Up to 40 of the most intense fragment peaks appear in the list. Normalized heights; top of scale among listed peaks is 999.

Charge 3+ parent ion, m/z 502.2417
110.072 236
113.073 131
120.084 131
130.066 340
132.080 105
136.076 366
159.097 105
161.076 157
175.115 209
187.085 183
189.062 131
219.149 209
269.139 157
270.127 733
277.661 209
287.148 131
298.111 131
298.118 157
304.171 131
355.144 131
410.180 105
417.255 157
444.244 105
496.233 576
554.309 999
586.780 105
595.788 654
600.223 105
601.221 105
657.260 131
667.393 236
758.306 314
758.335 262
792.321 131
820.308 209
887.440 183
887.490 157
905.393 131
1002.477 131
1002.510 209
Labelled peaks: {"y1 +R": 175.12, "y2 +E": 304.17, "y3 +I": 417.26, "y4 +H": 554.31, "y4(2+)": 277.66, "y5 +I": 667.39, "y7 +GY": 887.49, "y7(2+)": 444.24, "y8 +D": 1002.51, "y10(2+) +GM": 595.79, "y4-NH3(2+)": 269.14, "y10-H2O(2+)": 586.78, "b2-NH3": 298.12, "b3-NH3": 355.14, "b5-H2O": 600.22, "b5-NH3": 601.22, "b6-H2O": 657.26, "b7-H2O": 820.31, "a2": 287.15, "precursor-H2O(3+)": 496.23, "immonium H": 110.07, "immonium Y": 136.08}
Sequence: QWGMDGYIHIER, probability 99%
Molecular formula: C67H97N19O19S; Precursor error: +6.9 ppm; Explained intensity: 60%; Bonds covered: 8 of 11; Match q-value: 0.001; Observed mass: 1503.703 Da

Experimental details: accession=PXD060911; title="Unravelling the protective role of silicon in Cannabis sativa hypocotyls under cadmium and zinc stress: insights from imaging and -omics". Origin (species): Cannabis sativa. Sample details: material: hypocotyl; treatment: control. Protease for the digest: trypsin. Precursors were fragmented using CID; instrument: TripleTOF 6600.